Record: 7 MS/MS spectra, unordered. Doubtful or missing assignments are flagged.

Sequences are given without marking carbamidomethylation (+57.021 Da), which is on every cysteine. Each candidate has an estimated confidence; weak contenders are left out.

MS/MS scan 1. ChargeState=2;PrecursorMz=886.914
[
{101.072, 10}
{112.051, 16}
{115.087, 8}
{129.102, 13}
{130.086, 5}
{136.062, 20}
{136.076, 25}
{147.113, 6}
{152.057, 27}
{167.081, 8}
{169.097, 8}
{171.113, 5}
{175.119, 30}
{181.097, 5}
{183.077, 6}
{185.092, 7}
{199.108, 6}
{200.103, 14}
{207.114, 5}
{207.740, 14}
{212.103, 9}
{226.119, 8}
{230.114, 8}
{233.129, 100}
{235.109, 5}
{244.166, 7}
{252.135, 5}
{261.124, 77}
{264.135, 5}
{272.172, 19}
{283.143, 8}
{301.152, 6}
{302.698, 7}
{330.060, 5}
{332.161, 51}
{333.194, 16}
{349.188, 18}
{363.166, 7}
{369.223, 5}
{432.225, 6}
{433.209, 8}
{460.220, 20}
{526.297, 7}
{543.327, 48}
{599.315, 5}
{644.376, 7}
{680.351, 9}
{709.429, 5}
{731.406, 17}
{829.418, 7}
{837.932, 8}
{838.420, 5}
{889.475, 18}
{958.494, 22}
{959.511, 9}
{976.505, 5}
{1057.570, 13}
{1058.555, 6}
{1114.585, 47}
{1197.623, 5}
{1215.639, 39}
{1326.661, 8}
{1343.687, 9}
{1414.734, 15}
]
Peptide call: PYAQTGVS[+79.9663]GTSTPIGTR, probability 0.98
Annotation:
[
{101.072, 10} [imm(Q)]
{112.051, 16} [n/a]
{115.087, 8} [n/a]
{129.102, 13} [n/a]
{130.086, 5} [n/a]
{136.062, 20} [n/a]
{136.076, 25} [imm(Y)]
{147.113, 6} [n/a]
{152.057, 27} [n/a]
{167.081, 8} [n/a]
{169.097, 8} [n/a]
{171.113, 5} [int IG]
{175.119, 30} [y1]
{181.097, 5} [int TP-H2O]
{183.077, 6} [n/a]
{185.092, 7} [n/a]
{199.108, 6} [int TP]
{200.103, 14} [int AQ]
{207.114, 5} [int YA-CO]
{207.740, 14} [n/a]
{212.103, 9} [int QT-H2O]
{226.119, 8} [n/a]
{230.114, 8} [int QT]
{233.129, 100} [a2]
{235.109, 5} [int YA]
{244.166, 7} [n/a]
{252.135, 5} [n/a]
{261.124, 77} [b2]
{264.135, 5} [n/a]
{272.172, 19} [n/a]
{283.143, 8} [int AQT-H2O]
{301.152, 6} [int AQT]
{302.698, 7} [n/a]
{330.060, 5} [n/a]
{332.161, 51} [b3]
{333.194, 16} [n/a]
{349.188, 18} [n/a]
{363.166, 7} [int YAQ]
{369.223, 5} [n/a]
{432.225, 6} [a4]
{433.209, 8} [n/a]
{460.220, 20} [b4]
{526.297, 7} [y5-NH3]
{543.327, 48} [y5]
{599.315, 5} [n/a]
{644.376, 7} [y6]
{680.351, 9} [n/a]
{709.429, 5} [n/a]
{731.406, 17} [y7]
{829.418, 7} [n/a]
{837.932, 8} [prec-H3PO4^2+]
{838.420, 5} [n/a]
{889.475, 18} [y9]
{958.494, 22} [y10-H3PO4]
{959.511, 9} [n/a]
{976.505, 5} [n/a]
{1057.570, 13} [y11-H3PO4]
{1058.555, 6} [n/a]
{1114.585, 47} [y12-H3PO4]
{1197.623, 5} [n/a]
{1215.639, 39} [y13-H3PO4]
{1326.661, 8} [n/a]
{1343.687, 9} [y14-H3PO4]
{1414.734, 15} [y15-H3PO4]
]

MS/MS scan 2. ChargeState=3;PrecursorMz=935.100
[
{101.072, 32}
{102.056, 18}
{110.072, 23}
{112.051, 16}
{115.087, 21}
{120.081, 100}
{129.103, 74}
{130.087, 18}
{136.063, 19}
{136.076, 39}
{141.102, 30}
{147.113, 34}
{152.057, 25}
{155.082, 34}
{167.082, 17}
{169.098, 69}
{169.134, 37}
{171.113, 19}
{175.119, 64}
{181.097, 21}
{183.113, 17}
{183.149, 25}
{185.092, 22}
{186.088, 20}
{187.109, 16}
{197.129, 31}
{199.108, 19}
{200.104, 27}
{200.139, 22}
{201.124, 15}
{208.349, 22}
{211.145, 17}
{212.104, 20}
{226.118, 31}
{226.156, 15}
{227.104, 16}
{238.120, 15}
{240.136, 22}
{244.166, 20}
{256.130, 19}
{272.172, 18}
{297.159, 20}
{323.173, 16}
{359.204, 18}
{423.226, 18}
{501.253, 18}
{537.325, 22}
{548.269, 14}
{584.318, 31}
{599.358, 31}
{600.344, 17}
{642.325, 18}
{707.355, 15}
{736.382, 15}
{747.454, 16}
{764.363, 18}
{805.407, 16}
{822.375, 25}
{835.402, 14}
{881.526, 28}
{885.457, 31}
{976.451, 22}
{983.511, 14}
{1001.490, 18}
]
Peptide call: KPETGTIDLTGTDDEEDS[+79.9663]APLPPAPR at M+1, probability 0.15; or KPETGT[+79.9663]IDLTGTDDEEDSAPLPPAPR at M+1, probability 0.05; or KPET[+79.9663]GTIDLTGTDDEEDSAPLPPAPR at M+1, probability 0.05
The site of the modification is ambiguous.
Annotation, assuming the first:
[
{101.072, 32} [n/a]
{102.056, 18} [imm(E)]
{110.072, 23} [n/a]
{112.051, 16} [n/a]
{115.087, 21} [n/a]
{120.081, 100} [n/a]
{129.103, 74} [n/a]
{130.087, 18} [n/a]
{136.063, 19} [n/a]
{136.076, 39} [n/a]
{141.102, 30} [n/a]
{147.113, 34} [n/a]
{152.057, 25} [n/a]
{155.082, 34} [n/a]
{167.082, 17} [n/a]
{169.098, 69} [b3-H2O^2+]
{169.134, 37} [n/a]
{171.113, 19} [n/a]
{175.119, 64} [y1]
{181.097, 21} [n/a]
{183.113, 17} [n/a]
{183.149, 25} [n/a]
{185.092, 22} [n/a]
{186.088, 20} [n/a]
{187.109, 16} [n/a]
{197.129, 31} [n/a]
{199.108, 19} [n/a]
{200.104, 27} [n/a]
{200.139, 22} [n/a]
{201.124, 15} [n/a]
{208.349, 22} [n/a]
{211.145, 17} [n/a]
{212.104, 20} [n/a]
{226.118, 31} [n/a]
{226.156, 15} [b2]
{227.104, 16} [n/a]
{238.120, 15} [n/a]
{240.136, 22} [n/a]
{244.166, 20} [n/a]
{256.130, 19} [n/a]
{272.172, 18} [y2]
{297.159, 20} [n/a]
{323.173, 16} [n/a]
{359.204, 18} [n/a]
{423.226, 18} [n/a]
{501.253, 18} [n/a]
{537.325, 22} [y5]
{548.269, 14} [n/a]
{584.318, 31} [n/a]
{599.358, 31} [n/a]
{600.344, 17} [n/a]
{642.325, 18} [n/a]
{707.355, 15} [n/a]
{736.382, 15} [n/a]
{747.454, 16} [y7]
{764.363, 18} [n/a]
{805.407, 16} [n/a]
{822.375, 25} [n/a]
{835.402, 14} [n/a]
{881.526, 28} [n/a]
{885.457, 31} [n/a]
{976.451, 22} [n/a]
{983.511, 14} [n/a]
{1001.490, 18} [n/a]
]

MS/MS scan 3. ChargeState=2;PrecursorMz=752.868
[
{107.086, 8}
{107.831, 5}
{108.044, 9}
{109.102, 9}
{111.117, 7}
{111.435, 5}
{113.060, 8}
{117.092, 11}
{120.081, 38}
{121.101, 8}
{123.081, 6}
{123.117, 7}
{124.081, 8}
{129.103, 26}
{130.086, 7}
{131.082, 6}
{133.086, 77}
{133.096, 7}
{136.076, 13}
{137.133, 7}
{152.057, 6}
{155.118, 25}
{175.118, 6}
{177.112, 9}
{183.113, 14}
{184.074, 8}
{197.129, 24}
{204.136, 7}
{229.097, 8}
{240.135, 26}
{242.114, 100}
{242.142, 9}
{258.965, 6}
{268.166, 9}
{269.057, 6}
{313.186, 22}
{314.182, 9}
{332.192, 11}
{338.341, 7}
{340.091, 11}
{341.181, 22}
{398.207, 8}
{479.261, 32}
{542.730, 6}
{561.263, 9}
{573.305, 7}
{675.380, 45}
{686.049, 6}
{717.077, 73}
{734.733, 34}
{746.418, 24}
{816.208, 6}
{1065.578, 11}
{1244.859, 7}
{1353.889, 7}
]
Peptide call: SAT[+79.9663]VGYVAPVFQGK at M+1, probability 0.60; or S[+79.9663]ATVGYVAPVFQGK at M+1, probability 0.35
The site of the modification is ambiguous.
Annotation, assuming the first:
[
{107.086, 8} [n/a]
{107.831, 5} [n/a]
{108.044, 9} [n/a]
{109.102, 9} [n/a]
{111.117, 7} [n/a]
{111.435, 5} [n/a]
{113.060, 8} [n/a]
{117.092, 11} [n/a]
{120.081, 38} [imm(F)]
{121.101, 8} [n/a]
{123.081, 6} [n/a]
{123.117, 7} [n/a]
{124.081, 8} [n/a]
{129.103, 26} [y1-H2O]
{130.086, 7} [y1-NH3]
{131.082, 6} [a2]
{133.086, 77} [n/a]
{133.096, 7} [n/a]
{136.076, 13} [imm(Y)]
{137.133, 7} [n/a]
{152.057, 6} [n/a]
{155.118, 25} [n/a]
{175.118, 6} [n/a]
{177.112, 9} [n/a]
{183.113, 14} [n/a]
{184.074, 8} [n/a]
{197.129, 24} [n/a]
{204.136, 7} [y2]
{229.097, 8} [n/a]
{240.135, 26} [n/a]
{242.114, 100} [b3-H3PO4]
{242.142, 9} [n/a]
{258.965, 6} [n/a]
{268.166, 9} [int VAP]
{269.057, 6} [n/a]
{313.186, 22} [n/a]
{314.182, 9} [y3-H2O]
{332.192, 11} [y3]
{338.341, 7} [n/a]
{340.091, 11} [b3]
{341.181, 22} [b4-H3PO4]
{398.207, 8} [b5-H3PO4]
{479.261, 32} [y4]
{542.730, 6} [n/a]
{561.263, 9} [b6-H3PO4]
{573.305, 7} [n/a]
{675.380, 45} [y6]
{686.049, 6} [n/a]
{717.077, 73} [n/a]
{734.733, 34} [n/a]
{746.418, 24} [y7]
{816.208, 6} [n/a]
{1065.578, 11} [y10]
{1244.859, 7} [n/a]
{1353.889, 7} [n/a]
]

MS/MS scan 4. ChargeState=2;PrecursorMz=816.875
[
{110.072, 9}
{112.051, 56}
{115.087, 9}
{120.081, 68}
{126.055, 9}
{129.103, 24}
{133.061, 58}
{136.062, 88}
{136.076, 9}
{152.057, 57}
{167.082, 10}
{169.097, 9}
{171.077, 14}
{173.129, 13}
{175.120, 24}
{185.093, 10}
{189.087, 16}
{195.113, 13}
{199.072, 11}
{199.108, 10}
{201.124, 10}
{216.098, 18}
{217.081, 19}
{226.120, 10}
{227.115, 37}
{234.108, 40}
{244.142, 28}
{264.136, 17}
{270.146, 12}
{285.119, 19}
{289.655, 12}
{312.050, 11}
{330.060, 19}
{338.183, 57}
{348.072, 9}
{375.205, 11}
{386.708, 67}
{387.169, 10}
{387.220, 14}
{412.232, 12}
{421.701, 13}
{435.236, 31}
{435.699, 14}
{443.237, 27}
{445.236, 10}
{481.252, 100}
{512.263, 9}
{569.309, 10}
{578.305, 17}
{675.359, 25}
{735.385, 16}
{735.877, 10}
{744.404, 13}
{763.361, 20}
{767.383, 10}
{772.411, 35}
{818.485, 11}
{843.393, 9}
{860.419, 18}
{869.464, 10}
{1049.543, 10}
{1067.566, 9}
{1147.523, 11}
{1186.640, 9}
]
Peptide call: SRPAS[+79.9663]PPPPPTFSTN, probability 0.99
Annotation:
[
{110.072, 9} [n/a]
{112.051, 56} [n/a]
{115.087, 9} [n/a]
{120.081, 68} [imm(F)]
{126.055, 9} [n/a]
{129.103, 24} [n/a]
{133.061, 58} [y1]
{136.062, 88} [n/a]
{136.076, 9} [n/a]
{152.057, 57} [n/a]
{167.082, 10} [n/a]
{169.097, 9} [int PA]
{171.077, 14} [int ST-H2O]
{173.129, 13} [n/a]
{175.120, 24} [n/a]
{185.093, 10} [n/a]
{189.087, 16} [int ST]
{195.113, 13} [int PP]
{199.072, 11} [n/a]
{199.108, 10} [int PT]
{201.124, 10} [n/a]
{216.098, 18} [y2-H2O]
{217.081, 19} [y2-NH3]
{226.120, 10} [n/a]
{227.115, 37} [b2-NH3]
{234.108, 40} [y2]
{244.142, 28} [b2]
{264.136, 17} [n/a]
{270.146, 12} [n/a]
{285.119, 19} [n/a]
{289.655, 12} [n/a]
{312.050, 11} [n/a]
{330.060, 19} [n/a]
{338.183, 57} [b7-H3PO4^2+]
{348.072, 9} [n/a]
{375.205, 11} [n/a]
{386.708, 67} [b8-H3PO4^2+]
{387.169, 10} [b7^2+]
{387.220, 14} [n/a]
{412.232, 12} [b4]
{421.701, 13} [n/a]
{435.236, 31} [b9-H3PO4^2+]
{435.699, 14} [b8^2+]
{443.237, 27} [n/a]
{445.236, 10} [n/a]
{481.252, 100} [b5-H3PO4]
{512.263, 9} [n/a]
{569.309, 10} [n/a]
{578.305, 17} [b6-H3PO4]
{675.359, 25} [b7-H3PO4]
{735.385, 16} [n/a]
{735.877, 10} [n/a]
{744.404, 13} [n/a]
{763.361, 20} [y7]
{767.383, 10} [n/a]
{772.411, 35} [b8-H3PO4]
{818.485, 11} [n/a]
{843.393, 9} [y8-NH3]
{860.419, 18} [y8]
{869.464, 10} [b9-H3PO4]
{1049.543, 10} [n/a]
{1067.566, 9} [b11-H3PO4]
{1147.523, 11} [b11-H2O]
{1186.640, 9} [n/a]
]

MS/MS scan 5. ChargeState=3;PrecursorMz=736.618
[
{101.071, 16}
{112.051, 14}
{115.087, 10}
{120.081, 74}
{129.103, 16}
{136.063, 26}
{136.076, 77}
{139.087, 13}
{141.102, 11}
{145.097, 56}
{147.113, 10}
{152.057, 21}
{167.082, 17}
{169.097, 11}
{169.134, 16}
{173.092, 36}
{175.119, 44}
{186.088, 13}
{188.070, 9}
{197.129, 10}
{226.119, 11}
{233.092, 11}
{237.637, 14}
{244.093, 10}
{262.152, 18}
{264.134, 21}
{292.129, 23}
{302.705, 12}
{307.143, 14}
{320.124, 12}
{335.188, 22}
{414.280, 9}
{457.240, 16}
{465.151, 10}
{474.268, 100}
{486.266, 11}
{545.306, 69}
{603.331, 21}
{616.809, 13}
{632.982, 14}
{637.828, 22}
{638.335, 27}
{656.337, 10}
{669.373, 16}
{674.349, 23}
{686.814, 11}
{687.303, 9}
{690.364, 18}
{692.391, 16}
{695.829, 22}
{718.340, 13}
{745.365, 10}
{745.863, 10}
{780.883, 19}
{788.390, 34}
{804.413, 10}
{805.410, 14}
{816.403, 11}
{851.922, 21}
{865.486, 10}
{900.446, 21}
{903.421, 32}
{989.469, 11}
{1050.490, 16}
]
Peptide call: TANS[+79.9663]S[+79.9663]RS[+79.9663]TLFDNEAPTTR, probability 0.35; or TANS[+79.9663]S[+79.9663]RST[+79.9663]LFDNEAPTTR, probability 0.30; or TANSS[+79.9663]RS[+79.9663]T[+79.9663]LFDNEAPTTR, probability 0.10; or TANS[+79.9663]SRS[+79.9663]T[+79.9663]LFDNEAPTTR, probability 0.10
The site of the modification is ambiguous.
Annotation, assuming the first:
[
{101.071, 16} [n/a]
{112.051, 14} [n/a]
{115.087, 10} [n/a]
{120.081, 74} [imm(F)]
{129.103, 16} [n/a]
{136.063, 26} [n/a]
{136.076, 77} [n/a]
{139.087, 13} [n/a]
{141.102, 11} [n/a]
{145.097, 56} [a2]
{147.113, 10} [n/a]
{152.057, 21} [n/a]
{167.082, 17} [n/a]
{169.097, 11} [n/a]
{169.134, 16} [n/a]
{173.092, 36} [b2]
{175.119, 44} [y1]
{186.088, 13} [n/a]
{188.070, 9} [n/a]
{197.129, 10} [n/a]
{226.119, 11} [n/a]
{233.092, 11} [n/a]
{237.637, 14} [y4^2+]
{244.093, 10} [n/a]
{262.152, 18} [n/a]
{264.134, 21} [n/a]
{292.129, 23} [n/a]
{302.705, 12} [n/a]
{307.143, 14} [n/a]
{320.124, 12} [n/a]
{335.188, 22} [n/a]
{414.280, 9} [n/a]
{457.240, 16} [y4-NH3]
{465.151, 10} [n/a]
{474.268, 100} [y4]
{486.266, 11} [n/a]
{545.306, 69} [y5]
{603.331, 21} [n/a]
{616.809, 13} [n/a]
{632.982, 14} [n/a]
{637.828, 22} [n/a]
{638.335, 27} [n/a]
{656.337, 10} [y6-H2O]
{669.373, 16} [n/a]
{674.349, 23} [y6]
{686.814, 11} [n/a]
{687.303, 9} [n/a]
{690.364, 18} [n/a]
{692.391, 16} [n/a]
{695.829, 22} [n/a]
{718.340, 13} [n/a]
{745.365, 10} [n/a]
{745.863, 10} [n/a]
{780.883, 19} [n/a]
{788.390, 34} [y7]
{804.413, 10} [n/a]
{805.410, 14} [n/a]
{816.403, 11} [n/a]
{851.922, 21} [n/a]
{865.486, 10} [n/a]
{900.446, 21} [n/a]
{903.421, 32} [y8]
{989.469, 11} [n/a]
{1050.490, 16} [y9]
]

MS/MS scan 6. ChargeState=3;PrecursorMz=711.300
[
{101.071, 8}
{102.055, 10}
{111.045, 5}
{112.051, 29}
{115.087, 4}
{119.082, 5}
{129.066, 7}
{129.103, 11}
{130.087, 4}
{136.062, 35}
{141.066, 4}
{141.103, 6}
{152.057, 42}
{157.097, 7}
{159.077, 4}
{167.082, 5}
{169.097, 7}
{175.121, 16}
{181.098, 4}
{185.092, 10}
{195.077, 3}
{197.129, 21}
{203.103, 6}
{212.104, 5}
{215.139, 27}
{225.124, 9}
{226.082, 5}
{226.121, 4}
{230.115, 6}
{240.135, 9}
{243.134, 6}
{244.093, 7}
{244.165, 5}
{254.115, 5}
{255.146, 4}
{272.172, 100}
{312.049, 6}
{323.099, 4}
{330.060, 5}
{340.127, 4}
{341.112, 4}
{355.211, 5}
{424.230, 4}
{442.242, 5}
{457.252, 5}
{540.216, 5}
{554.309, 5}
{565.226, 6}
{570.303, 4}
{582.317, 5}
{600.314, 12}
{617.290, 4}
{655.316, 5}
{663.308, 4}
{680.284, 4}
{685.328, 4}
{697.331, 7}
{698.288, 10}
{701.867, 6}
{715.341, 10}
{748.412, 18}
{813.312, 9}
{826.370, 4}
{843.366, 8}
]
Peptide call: EIENNCAGVTTQDGTST[+79.9663]PR at M+2, probability 0.85
Annotation:
[
{101.071, 8} [imm(Q)]
{102.055, 10} [a1]
{111.045, 5} [n/a]
{112.051, 29} [n/a]
{115.087, 4} [n/a]
{119.082, 5} [n/a]
{129.066, 7} [n/a]
{129.103, 11} [n/a]
{130.087, 4} [n/a]
{136.062, 35} [n/a]
{141.066, 4} [n/a]
{141.103, 6} [n/a]
{152.057, 42} [n/a]
{157.097, 7} [n/a]
{159.077, 4} [n/a]
{167.082, 5} [n/a]
{169.097, 7} [n/a]
{175.121, 16} [y1]
{181.098, 4} [n/a]
{185.092, 10} [n/a]
{195.077, 3} [n/a]
{197.129, 21} [n/a]
{203.103, 6} [n/a]
{212.104, 5} [n/a]
{215.139, 27} [a2]
{225.124, 9} [b2-H2O]
{226.082, 5} [n/a]
{226.121, 4} [n/a]
{230.115, 6} [n/a]
{240.135, 9} [n/a]
{243.134, 6} [b2]
{244.093, 7} [n/a]
{244.165, 5} [n/a]
{254.115, 5} [n/a]
{255.146, 4} [y2-NH3]
{272.172, 100} [y2]
{312.049, 6} [n/a]
{323.099, 4} [n/a]
{330.060, 5} [n/a]
{340.127, 4} [n/a]
{341.112, 4} [n/a]
{355.211, 5} [y3-H3PO4]
{424.230, 4} [n/a]
{442.242, 5} [y4-H3PO4]
{457.252, 5} [n/a]
{540.216, 5} [y4]
{554.309, 5} [n/a]
{565.226, 6} [n/a]
{570.303, 4} [n/a]
{582.317, 5} [n/a]
{600.314, 12} [y6-H3PO4]
{617.290, 4} [n/a]
{655.316, 5} [n/a]
{663.308, 4} [n/a]
{680.284, 4} [y6-H2O]
{685.328, 4} [n/a]
{697.331, 7} [n/a]
{698.288, 10} [y6]
{701.867, 6} [n/a]
{715.341, 10} [y7-H3PO4]
{748.412, 18} [n/a]
{813.312, 9} [y7]
{826.370, 4} [n/a]
{843.366, 8} [n/a]
]

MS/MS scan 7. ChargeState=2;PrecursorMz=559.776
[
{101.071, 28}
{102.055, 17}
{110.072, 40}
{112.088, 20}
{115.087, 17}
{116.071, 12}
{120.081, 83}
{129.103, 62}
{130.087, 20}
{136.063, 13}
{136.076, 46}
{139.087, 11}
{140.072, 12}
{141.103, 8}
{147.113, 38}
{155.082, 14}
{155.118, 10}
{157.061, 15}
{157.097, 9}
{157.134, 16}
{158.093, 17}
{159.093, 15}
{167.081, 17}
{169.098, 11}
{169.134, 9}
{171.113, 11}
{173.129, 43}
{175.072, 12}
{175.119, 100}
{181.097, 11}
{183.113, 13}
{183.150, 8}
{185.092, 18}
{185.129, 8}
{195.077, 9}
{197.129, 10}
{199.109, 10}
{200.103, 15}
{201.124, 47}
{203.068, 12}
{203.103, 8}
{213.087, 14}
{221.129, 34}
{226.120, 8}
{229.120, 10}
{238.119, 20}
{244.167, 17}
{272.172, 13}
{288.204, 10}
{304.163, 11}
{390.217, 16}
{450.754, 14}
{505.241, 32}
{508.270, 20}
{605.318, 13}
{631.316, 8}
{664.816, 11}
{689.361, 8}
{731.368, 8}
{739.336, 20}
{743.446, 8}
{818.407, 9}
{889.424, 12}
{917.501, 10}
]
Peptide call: not identified

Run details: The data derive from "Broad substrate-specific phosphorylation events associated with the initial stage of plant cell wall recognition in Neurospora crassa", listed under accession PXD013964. The sample under study is from Neurospora crassa. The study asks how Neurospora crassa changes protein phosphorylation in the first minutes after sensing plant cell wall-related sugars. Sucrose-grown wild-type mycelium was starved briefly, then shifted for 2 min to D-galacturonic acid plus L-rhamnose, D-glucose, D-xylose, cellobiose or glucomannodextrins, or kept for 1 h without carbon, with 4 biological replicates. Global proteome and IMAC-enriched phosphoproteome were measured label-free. The proteins were cleaved with trypsin. Instrument | Q Exactive.